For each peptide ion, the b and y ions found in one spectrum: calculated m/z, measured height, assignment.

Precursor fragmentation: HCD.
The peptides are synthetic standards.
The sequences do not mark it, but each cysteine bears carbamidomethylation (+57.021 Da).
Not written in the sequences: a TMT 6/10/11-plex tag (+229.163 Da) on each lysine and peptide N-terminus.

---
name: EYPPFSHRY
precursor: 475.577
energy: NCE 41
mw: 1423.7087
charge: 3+
productMz: [238.124, 338.182, 359.213, 475.241, 522.276, 562.273, 619.329, 709.342, 806.394]
rel: [1, 4, 69, 5, 100, 17, 1, 12, 14]
ann: ["y3^2", "y2", "b1", "y3", "b2", "y4", "b3", "y5", "y6"]

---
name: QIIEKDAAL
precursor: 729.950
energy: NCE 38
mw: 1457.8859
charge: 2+
productMz: [358.229, 471.313, 535.852, 584.397, 593.366, 628.884, 664.403, 713.440, 746.461, 875.504, 988.588, 1101.672]
rel: [57, 35, 8, 20, 100, 35, 29, 20, 15, 14, 17, 18]
ann: ["b1", "b2", "b5^2", "b3", "b6^2", "b7^2", "b8^2", "b4", "y5", "y6", "y7", "y8"]

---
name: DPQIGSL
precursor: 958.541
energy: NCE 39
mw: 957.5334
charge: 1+
productMz: [219.134, 276.155, 345.197, 389.239, 442.250, 570.308, 614.351, 683.393, 740.414, 827.446]
rel: [3, 1, 100, 1, 11, 45, 4, 8, 5, 2]
ann: ["y2", "y3", "b1", "y4", "b2", "b3", "y6", "b4", "b5", "b6"]

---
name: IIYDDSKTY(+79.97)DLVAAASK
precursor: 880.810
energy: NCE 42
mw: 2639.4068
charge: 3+
productMz: [343.254, 376.276, 456.338, 463.308, 534.345, 605.382, 619.402, 647.376, 676.419, 734.429, 775.488, 849.456, 876.929, 888.572, 933.471, 936.488, 983.005, 1003.599, 1018.523, 1054.042, 1347.676]
rel: [100, 49, 42, 42, 41, 39, 11, 8, 53, 33, 19, 35, 23, 17, 9, 5, 4, 7, 4, 3, 5]
ann: ["b1", "y1", "b2", "y2", "y3", "y4", "b3", "b7^2", "y5", "b4", "y6", "b5", "b10^2", "y7", "b11^2", "b6", "b12^2", "y8", "b13^2", "b14^2", "y10"]

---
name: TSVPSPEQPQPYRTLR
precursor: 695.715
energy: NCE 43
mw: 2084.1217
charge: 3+
productMz: [175.119, 273.180, 288.203, 331.218, 389.251, 403.238, 418.250, 467.267, 515.793, 517.318, 579.823, 614.371, 692.870, 701.403, 736.386, 784.913, 805.468, 834.447, 877.963, 927.498, 1030.579, 1055.557]
rel: [60, 1, 8, 28, 11, 7, 82, 1, 11, 100, 7, 5, 7, 37, 1, 9, 5, 1, 1, 9, 4, 2]
ann: ["y1", "y4^2", "y2", "b1", "y3", "y6^2", "b2", "y7^2", "y8^2", "b3", "y9^2", "b4", "y11^2", "b5", "y12^2", "y13^2", "y6", "y14^2", "y15^2", "b7", "y8", "b8"]

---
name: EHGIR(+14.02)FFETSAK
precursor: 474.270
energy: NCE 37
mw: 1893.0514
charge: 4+
productMz: [224.160, 248.639, 267.676, 277.150, 279.503, 328.526, 333.692, 359.213, 376.276, 377.548, 410.234, 418.751, 420.563, 447.313, 454.245, 456.255, 492.285, 496.272, 534.345, 553.293, 565.819, 630.340, 635.393, 666.377, 680.864, 699.901, 724.380]
rel: [3, 14, 1, 4, 3, 5, 1, 17, 100, 6, 1, 11, 13, 80, 2, 5, 13, 6, 44, 6, 30, 56, 10, 4, 10, 2, 2]
ann: ["y2^2", "b2^2", "y3^2", "b3^2", "b5^3", "b6^3", "b4^2", "b1", "y1", "b7^3", "y8^3", "b5^2", "b8^3", "y2", "b9^3", "y6^2", "b6^2", "b2", "y3", "b3", "b7^2", "b8^2", "y4", "b4", "b9^2", "y10^2", "b10^2"]

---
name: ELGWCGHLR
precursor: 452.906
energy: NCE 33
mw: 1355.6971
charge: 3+
productMz: [175.119, 213.135, 241.645, 288.203, 321.661, 359.213, 414.700, 425.262, 443.211, 472.297, 482.283, 499.753, 529.318, 535.258, 642.314, 715.398, 828.393, 875.428, 885.415, 932.450]
rel: [18, 12, 7, 15, 18, 22, 2, 16, 1, 22, 73, 1, 100, 2, 58, 19, 3, 2, 2, 3]
ann: ["y1", "y3^2", "y4^2", "y2", "y5^2", "b1", "y6^2", "y3", "y7^2", "b2", "y4", "y8^2", "b3", "b7^2", "y5", "b4", "y6", "b5", "y7", "b6"]

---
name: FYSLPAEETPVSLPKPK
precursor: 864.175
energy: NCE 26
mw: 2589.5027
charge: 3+
productMz: [376.276, 377.239, 464.323, 473.328, 520.865, 540.302, 564.381, 627.334, 662.442, 712.966, 740.418, 777.487, 830.586, 842.008, 877.527, 908.508, 926.053, 927.639, 982.595, 1026.111, 1037.551, 1040.723, 1059.598, 1107.643, 1127.755, 1166.593, 1267.641, 1323.876, 1463.762, 1663.878]
rel: [2, 13, 76, 36, 17, 11, 25, 13, 74, 23, 77, 9, 3, 5, 2, 12, 58, 100, 5, 8, 12, 9, 20, 7, 14, 15, 38, 16, 4, 4]
ann: ["y1", "b1", "y4^2", "y2", "y5^2", "b2", "y6^2", "b3", "y8^2", "y9^2", "b4", "y10^2", "y3", "y11^2", "y12^2", "b6", "y13^2", "y4", "y14^2", "y15^2", "b7", "y5", "b15^2", "y16^2", "y6", "b8", "b9", "y8", "b11", "b13"]

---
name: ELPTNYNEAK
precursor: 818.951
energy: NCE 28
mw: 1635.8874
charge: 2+
productMz: [359.213, 376.276, 447.313, 472.297, 569.350, 576.355, 583.306, 639.848, 670.397, 690.398, 784.440, 853.462, 947.504, 967.505, 1068.552, 1165.605, 1190.589, 1261.626, 1278.689]
rel: [54, 22, 29, 100, 5, 8, 9, 15, 5, 18, 10, 14, 5, 8, 6, 92, 14, 8, 20]
ann: ["b1", "y1", "y2", "b2", "b3", "y3", "y8^2", "y9^2", "b4", "y4", "b5", "y5", "b6", "y6", "y7", "y8", "b8", "b9", "y9"]

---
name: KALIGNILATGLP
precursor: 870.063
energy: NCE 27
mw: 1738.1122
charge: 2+
productMz: [116.071, 229.155, 584.895, 641.437, 676.955, 727.479, 755.990, 812.532, 884.633, 1168.782, 1281.866, 1352.903]
rel: [2, 1, 7, 14, 22, 20, 74, 100, 1, 2, 2, 2]
ann: ["y1", "y2", "b7^2", "b8^2", "b9^2", "b10^2", "b11^2", "b12^2", "b4", "b7", "b8", "b9"]

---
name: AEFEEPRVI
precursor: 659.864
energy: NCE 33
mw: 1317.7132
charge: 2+
productMz: [231.170, 301.207, 430.250, 484.324, 544.782, 577.318, 594.317, 613.367, 706.361, 742.409, 835.404, 889.478, 1018.520]
rel: [3, 9, 14, 100, 21, 6, 7, 6, 24, 2, 75, 6, 4]
ann: ["y2", "b1", "b2", "y4", "b7^2", "b3", "b8^2", "y5", "b4", "y6", "b5", "y7", "y8"]